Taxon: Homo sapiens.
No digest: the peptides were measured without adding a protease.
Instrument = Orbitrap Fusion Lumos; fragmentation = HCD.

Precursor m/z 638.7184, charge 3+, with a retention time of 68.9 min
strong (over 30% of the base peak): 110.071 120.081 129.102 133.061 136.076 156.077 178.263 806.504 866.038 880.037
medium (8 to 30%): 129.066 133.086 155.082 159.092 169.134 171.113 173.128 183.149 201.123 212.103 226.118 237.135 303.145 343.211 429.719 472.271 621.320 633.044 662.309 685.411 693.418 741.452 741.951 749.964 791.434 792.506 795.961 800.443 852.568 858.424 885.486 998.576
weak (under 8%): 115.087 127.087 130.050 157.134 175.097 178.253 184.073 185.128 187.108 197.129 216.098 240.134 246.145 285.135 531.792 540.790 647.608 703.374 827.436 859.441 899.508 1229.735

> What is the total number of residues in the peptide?
It has 15 residues.

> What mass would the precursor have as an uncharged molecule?
From (m/z − 1.00728) × 3 we get 1913.133 Da.

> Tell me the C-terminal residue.
Histidine (H)

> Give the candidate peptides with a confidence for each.
LKRIVIEYVDRIIFH
Est. probability: 99%

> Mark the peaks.
156.077 (y(1)), 880.037 (b(14)++), 110.071 (H immonium), 120.081 (F immonium), 136.076 (Y immonium), 806.504 (b(13)++), 303.145 (y(2)), 749.964 (b(12)++), 693.418 (b(11)++), 852.568 (b(7)), 633.044 (precursor-NH3+++), 741.951 (b(12)-NH3++ 13C), 343.211 (y(5)++), 800.443 (y(6)), 685.411 (y(5)), 741.452 (b(12)-NH3++), 531.792 (y(8)++), 899.508 (y(7)), 1229.735 (b(10)), 285.135 (y(2)-H2O)

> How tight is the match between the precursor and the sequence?
Theoretical m/z 638.7156; mass error +4.3 ppm.